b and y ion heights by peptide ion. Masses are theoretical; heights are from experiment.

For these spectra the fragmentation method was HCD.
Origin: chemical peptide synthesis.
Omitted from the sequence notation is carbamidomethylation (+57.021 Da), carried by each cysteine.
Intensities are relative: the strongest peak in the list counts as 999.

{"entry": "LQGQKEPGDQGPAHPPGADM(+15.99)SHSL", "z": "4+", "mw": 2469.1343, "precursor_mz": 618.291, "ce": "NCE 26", "mzs": [110.071, 242.150, 443.225, 514.229, 541.267, 590.260, 596.265, 618.304, 666.804, 681.978, 684.367, 695.314, 722.352, 724.664, 743.671, 751.343, 759.344, 780.354, 786.357, 893.894, 953.469, 958.416, 1027.451], "intensities": [26, 258, 58, 180, 22, 61, 100, 999, 62, 44, 37, 199, 65, 25, 681, 62, 54, 37, 62, 146, 23, 32, 83], "label": ["immonium H", "b2", "y4", "y10++", "b10++", "y5", "y18+++", "b12++", "y13++", "y20+++", "b6", "y14++", "b14++", "y21+++", "y22+++", "b22+++", "y15++", "b23+++", "y23+++", "y18++", "b9", "y19++", "y10"]}

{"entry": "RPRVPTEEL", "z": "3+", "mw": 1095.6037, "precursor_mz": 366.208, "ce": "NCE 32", "mzs": [132.102, 205.635, 254.161, 255.169, 303.695, 354.219, 418.741, 483.262], "intensities": [728, 131, 97, 181, 37, 401, 999, 306], "label": ["y1", "b3++", "b2", "b4++", "b5++", "b6++", "b7++", "b8++"]}

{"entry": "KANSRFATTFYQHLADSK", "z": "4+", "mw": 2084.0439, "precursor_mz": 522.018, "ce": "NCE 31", "mzs": [147.113, 200.139, 234.145, 335.680, 349.172, 420.209, 489.262, 518.260, 533.293, 562.796, 617.976, 644.328, 652.990, 670.352, 708.357, 798.410, 961.474], "intensities": [797, 66, 999, 71, 79, 219, 113, 180, 259, 226, 77, 182, 76, 211, 157, 97, 72], "label": ["y1", "b2", "y2", "y6++", "y3", "y4", "b9++", "b13+++", "y5", "b10++", "b16+++", "b11++", "y17+++", "y6", "b12++", "y7", "y8"]}

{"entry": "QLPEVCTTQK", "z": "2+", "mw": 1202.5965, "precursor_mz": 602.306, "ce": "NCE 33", "mzs": [147.113, 242.150, 275.171, 929.440, 1057.498], "intensities": [999, 240, 638, 607, 129], "label": ["y1", "b2", "y2", "b8", "b9"]}